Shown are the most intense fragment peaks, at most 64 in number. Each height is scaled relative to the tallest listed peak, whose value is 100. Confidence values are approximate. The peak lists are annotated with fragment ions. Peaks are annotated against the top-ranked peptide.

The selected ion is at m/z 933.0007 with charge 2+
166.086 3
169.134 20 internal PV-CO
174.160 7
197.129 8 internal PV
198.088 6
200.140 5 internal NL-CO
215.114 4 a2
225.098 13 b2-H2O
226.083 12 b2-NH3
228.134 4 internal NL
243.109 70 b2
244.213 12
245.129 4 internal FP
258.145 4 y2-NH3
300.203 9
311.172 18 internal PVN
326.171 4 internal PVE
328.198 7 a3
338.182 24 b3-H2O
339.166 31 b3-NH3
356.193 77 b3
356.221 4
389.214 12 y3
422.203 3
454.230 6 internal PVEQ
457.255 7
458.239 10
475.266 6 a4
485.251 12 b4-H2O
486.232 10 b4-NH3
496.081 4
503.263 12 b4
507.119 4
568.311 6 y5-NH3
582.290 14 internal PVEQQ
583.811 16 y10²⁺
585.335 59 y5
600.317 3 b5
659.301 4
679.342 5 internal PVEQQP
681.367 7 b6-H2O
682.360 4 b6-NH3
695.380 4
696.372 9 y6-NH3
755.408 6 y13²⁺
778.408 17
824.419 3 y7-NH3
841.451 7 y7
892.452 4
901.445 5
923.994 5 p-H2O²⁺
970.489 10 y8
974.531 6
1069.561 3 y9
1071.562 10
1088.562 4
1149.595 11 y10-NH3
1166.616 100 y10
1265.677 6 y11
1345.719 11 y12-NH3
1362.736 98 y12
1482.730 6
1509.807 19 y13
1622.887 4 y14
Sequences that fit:
#1 QNLFPVPVEQQPVNQK, probability 99%
Mods: none; Precursor error: +1.4 ppm; Intensity explained: 86%; Backbone bonds with an ion: 10 of 15; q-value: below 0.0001; Residues the ladder does not order: Q1-N2, P12-V13, N14-K16

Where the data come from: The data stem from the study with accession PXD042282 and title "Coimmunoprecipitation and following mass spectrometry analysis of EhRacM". The sample is from Entamoeba histolytica HM-1:IMSS. Experimental condition: strain: HM-1:IMSS; material: trophozoites; genotype: HA-EhRacM overexpression; treatment: DSP crosslinking; medium: BIS medium; extract: anti-HA co-immunoprecipitation eluate. Cleaved with trypsin. Data were collected on Orbitrap Fusion Lumos.